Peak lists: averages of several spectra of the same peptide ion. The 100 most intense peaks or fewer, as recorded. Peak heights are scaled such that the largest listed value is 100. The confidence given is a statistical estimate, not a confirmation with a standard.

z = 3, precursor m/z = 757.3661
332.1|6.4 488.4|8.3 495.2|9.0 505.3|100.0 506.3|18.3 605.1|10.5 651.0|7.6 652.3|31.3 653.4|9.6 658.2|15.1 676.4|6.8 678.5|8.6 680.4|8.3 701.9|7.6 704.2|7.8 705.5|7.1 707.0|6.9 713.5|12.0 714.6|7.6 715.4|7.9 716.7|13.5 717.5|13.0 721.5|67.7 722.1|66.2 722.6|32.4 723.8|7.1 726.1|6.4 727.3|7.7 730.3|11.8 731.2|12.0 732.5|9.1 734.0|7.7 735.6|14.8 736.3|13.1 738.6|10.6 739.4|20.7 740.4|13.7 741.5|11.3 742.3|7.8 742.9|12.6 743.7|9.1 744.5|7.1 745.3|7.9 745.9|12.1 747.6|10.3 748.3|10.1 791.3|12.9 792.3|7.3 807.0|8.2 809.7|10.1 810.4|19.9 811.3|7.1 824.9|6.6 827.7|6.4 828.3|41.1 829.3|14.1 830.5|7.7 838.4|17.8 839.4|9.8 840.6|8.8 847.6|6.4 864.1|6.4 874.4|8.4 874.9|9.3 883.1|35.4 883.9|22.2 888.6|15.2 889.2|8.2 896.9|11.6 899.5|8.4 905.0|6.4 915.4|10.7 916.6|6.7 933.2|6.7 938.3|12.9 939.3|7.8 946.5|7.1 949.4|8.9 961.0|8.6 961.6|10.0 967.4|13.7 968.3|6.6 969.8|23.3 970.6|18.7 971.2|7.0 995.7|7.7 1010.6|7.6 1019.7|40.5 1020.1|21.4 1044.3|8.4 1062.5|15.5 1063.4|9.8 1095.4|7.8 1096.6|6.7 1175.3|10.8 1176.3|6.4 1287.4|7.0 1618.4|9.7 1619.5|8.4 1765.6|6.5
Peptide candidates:
1. TMVYYGLSFIQEADFPFNK	0.99
Formula: C108H152N22O30S; Theoretical neutral mass: 2269.0765 Da; Backbone bonds with an ion: 13 of 18; Residues the ladder does not order: T1-M2, A13-D14, P16-K19
Peak labels: 505.3 [y4], 652.3 [y5], 838.4 [y7], 967.4 [y8], 1095.4 [y9], 605.1 [y10^2], 678.5 [y11^2], 721.5 [y12^2], 807.0 [y14^2], 888.6 [y15^2], 969.8 [y16^2], 1019.7 [y17^2], 332.1 [b3], 495.2 [b4], 658.2 [b5], 715.4 [b6], 828.3 [b7], 915.4 [b8], 716.7 [b12^2], 809.7 [b14^2], 883.1 [b15^2], 949.4 [y8-H2O], 961.0 [y16-H2O^2], 1010.6 [y17-H2O^2], 874.4 [b15-H2O^2], 1062.5 [b9 or b18^2], 506.3 [y4+i], 653.4 [y5+i], 829.3 [b7+i], 839.4 [y7+i], 916.6 [b8+i], 968.3 [y8+i], 1096.6 [y9+i]

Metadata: The sample was sourced from Rattus norvegicus. Fragmentation was done with CID. Fragments were measured at unit resolution, so match them within 0.5 m/z.